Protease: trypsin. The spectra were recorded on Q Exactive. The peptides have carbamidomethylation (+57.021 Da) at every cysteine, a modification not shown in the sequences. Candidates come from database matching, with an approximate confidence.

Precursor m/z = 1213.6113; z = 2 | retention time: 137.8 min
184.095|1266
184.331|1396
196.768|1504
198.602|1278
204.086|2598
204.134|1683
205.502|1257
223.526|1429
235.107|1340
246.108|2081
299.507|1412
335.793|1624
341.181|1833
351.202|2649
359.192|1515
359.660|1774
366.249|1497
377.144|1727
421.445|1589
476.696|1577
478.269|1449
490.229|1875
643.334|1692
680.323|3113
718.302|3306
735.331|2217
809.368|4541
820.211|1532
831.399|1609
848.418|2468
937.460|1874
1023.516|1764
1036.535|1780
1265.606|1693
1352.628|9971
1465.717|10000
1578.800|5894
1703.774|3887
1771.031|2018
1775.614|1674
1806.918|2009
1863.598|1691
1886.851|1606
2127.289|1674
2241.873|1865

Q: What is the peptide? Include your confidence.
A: SGTIFDNLLISNDVKEAEEFGK
Assignment confidence: 99%

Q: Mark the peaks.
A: y2 = 204.134, b3 = 246.108, b4-H2O = 341.181, y3 = 351.202, b4 = 359.192, int. FDN = 377.144, int. IFDN = 490.229, y6 = 680.323, b7-NH3 = 718.302, b7 = 735.331, y7 = 809.368, b8 = 848.418, y8 = 937.460, y9 = 1036.535, y11 = 1265.606, y12 = 1352.628, y13 = 1465.717, y14 = 1578.800